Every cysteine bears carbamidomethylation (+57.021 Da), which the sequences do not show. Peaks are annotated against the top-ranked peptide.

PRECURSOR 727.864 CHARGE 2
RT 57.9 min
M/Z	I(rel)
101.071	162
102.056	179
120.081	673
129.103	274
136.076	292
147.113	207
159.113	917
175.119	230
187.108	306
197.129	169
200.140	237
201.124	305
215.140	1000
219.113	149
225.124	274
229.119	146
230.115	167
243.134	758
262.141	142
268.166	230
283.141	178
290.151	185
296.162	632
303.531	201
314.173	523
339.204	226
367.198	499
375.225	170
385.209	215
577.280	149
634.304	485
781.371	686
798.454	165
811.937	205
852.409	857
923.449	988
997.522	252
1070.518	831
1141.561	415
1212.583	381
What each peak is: 147.113 y_1 +K; 262.141 y_2 +D; 375.225 y_3 +L; 577.280 y_5 +SD; 634.304 y_6 +G; 781.371 y_7 +F; 852.409 y_8 +A; 923.449 y_9 +A; 1070.518 y_10 +F; 1141.561 y_11 +A; 1212.583 y_12 +A; 243.134 b_2 +EL; 314.173 b_3 +A; 385.209 b_4 +A; 129.103 y_1-18; 225.124 b_2-18; 296.162 b_3-18; 367.198 b_4-18; 102.056 a_1; 215.140 a_2; 201.124 internal DL-28; 219.113 internal AF; 229.119 internal DL; 290.151 internal AAF; 120.081 imm(F)
ID: ELAAFAAFGSDLDK [very strong]
PTMs: none; Intensity explained: 74%; Cleavages seen: 11 of 13; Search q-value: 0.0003; Residues whose order the peaks leave open: E1-L2, S10-D11

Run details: Sampled organism(s): Cohnella sp. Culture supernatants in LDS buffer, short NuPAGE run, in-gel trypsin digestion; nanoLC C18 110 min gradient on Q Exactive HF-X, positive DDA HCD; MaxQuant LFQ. Proteins were proteolysed with trypsin. Precursors were fragmented using HCD.